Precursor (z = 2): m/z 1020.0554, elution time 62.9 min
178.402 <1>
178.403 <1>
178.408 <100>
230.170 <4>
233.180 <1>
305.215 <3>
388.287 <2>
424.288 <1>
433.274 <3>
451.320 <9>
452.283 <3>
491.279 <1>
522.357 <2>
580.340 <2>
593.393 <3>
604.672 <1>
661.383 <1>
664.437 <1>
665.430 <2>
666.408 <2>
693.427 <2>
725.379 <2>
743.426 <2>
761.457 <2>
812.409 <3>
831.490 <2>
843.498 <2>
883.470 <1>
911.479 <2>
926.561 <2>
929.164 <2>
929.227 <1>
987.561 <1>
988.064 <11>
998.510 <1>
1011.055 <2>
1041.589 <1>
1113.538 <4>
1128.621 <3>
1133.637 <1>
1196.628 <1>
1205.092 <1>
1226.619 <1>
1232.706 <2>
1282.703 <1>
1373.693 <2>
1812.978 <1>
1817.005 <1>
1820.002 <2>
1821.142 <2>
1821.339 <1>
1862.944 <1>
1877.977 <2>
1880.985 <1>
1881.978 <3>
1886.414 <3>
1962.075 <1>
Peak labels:
| m/z | ion |
|---|---|
| 451.320 | y1 +K(+304.21) |
| 666.408 | y3 +NT |
| 926.561 | y5 +LF |
| 1041.589 | y6 +D |
| 1128.621 | y7 +S |
| 433.274 | b1 +(+304.21)-Q |
| 725.379 | b3 +YE |
| 812.409 | b4 +S |
| 911.479 | b5 +V |
| 998.510 | b6 +S |
| 1113.538 | b7 +D |
| 1226.619 | b8 +L |
| 1373.693 | b9 +F |
| 305.215 | whole tag |
First choice: (+304.21)-QYESVSDLFNTK(+304.21)
Match probability: 0.99
Chemical formula: C79[13C]14H145N17[15N]4O29; Theoretical neutral mass: 2038.0868 Da; Error: +4.6 ppm; Bond coverage: 9 of 11; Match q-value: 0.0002; From protein: Nesprin-2 (SYNE2, Q8WXH0); Protein positions: 1817-1828; Species: Homo sapiens; Observed mass: 2038.096 Da; Stretches of unproven order: Y2-E3, N10-T11

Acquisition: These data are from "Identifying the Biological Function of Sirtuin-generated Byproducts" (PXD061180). Taxonomy: Homo sapiens. The sample: strain: HCT116; material: cell lysate; extract: soluble fraction after 48-58 °C heat gradient; multiplexed treatments: water control, O-acetyl-ADP-ribose, ADP-ribose, nicotinamide, NAD, AMP (1 mM each). The proteins had been digested by trypsin. Setup: Orbitrap Fusion Lumos, HCD.